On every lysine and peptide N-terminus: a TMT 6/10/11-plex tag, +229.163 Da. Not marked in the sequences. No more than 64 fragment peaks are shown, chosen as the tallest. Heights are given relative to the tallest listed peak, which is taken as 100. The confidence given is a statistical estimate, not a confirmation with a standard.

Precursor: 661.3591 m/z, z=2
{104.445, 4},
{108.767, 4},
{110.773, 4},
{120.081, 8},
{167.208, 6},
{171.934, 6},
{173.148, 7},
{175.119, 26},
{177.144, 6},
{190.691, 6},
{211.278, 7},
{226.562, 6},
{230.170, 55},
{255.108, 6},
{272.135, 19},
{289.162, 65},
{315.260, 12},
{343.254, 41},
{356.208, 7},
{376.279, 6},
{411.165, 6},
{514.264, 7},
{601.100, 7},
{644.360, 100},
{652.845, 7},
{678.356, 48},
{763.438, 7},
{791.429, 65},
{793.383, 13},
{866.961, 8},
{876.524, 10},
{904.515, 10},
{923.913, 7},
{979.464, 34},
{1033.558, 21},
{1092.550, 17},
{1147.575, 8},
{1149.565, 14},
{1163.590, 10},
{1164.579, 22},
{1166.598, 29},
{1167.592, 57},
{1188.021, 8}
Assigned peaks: 120.081: F immonium, 175.119: y1, 230.170: intact tag, 272.135: y2-NH3, 289.162: y2, 315.260: a1, 343.254: b1, 514.264: y4-NH3, 644.360: b3, 652.845: precursor-NH3++, 678.356: y5, 763.438: a4, 791.429: b4, 793.383: y6, 876.524: a5, 904.515: b5, 979.464: y7, 1033.558: b6
Best hit: LWDFIENR 0.99
PTMs: only the fixed ones
Formula: C59[13C]4H93N14[15N]O16
Monoisotopic mass: 1320.7029 Da
Cleavages seen: 7 of 7
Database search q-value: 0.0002
From protein: E3 ubiquitin-protein ligase makorin-2 (MKRN2, A0A8C0TDW1)
Protein positions: 378-385
Precursor neutral mass: 1320.704 Da
Residues whose order the peaks leave open: none

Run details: Sample organism: Canis lupus familiaris. The sample: strain: MDCK-II. Cleavage enzyme: trypsin. Mass spectrometer: Orbitrap Fusion Lumos.